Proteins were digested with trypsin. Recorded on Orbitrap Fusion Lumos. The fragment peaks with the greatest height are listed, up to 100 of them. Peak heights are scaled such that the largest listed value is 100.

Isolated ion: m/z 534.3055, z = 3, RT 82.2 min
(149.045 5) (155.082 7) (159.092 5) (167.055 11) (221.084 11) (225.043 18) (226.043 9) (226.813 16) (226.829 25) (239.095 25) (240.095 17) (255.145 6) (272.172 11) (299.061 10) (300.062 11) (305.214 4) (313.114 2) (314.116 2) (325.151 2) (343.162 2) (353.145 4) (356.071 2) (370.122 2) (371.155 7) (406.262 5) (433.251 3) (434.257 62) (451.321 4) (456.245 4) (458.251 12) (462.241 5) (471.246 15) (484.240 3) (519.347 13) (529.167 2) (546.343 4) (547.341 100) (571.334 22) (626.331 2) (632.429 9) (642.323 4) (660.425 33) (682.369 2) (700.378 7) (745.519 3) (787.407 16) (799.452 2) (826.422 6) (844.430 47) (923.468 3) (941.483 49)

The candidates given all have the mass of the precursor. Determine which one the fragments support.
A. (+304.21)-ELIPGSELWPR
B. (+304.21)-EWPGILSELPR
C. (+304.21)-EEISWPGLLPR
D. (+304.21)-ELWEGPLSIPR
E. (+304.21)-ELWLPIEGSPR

Pick A, (+304.21)-ELIPGSELWPR. Matching the b and y ions to the spectrum gives 11 for A, 2 for B, 2 for C, 3 for D and 3 for E.

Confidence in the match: confident
Fragment ions: 155.082: PG internal, 159.092: immonium W, 255.145: y2-NH3+, 272.172: y2+, 305.214: tag ion, 371.155: PGSE internal, 406.262: a1+, 434.257: b1+, 458.251: y3+, 462.241: y8-H2O++, 471.246: y8++, 484.240: PGSEL internal, 519.347: a2+, 547.341: b2+, 571.334: y4+, 632.429: a3+, 660.425: b3+, 682.369: y5-H2O+, 700.378: y5+, 787.407: y6+, 826.422: y7-H2O+, 844.430: y7+, 923.468: y8-H2O+, 941.483: y8+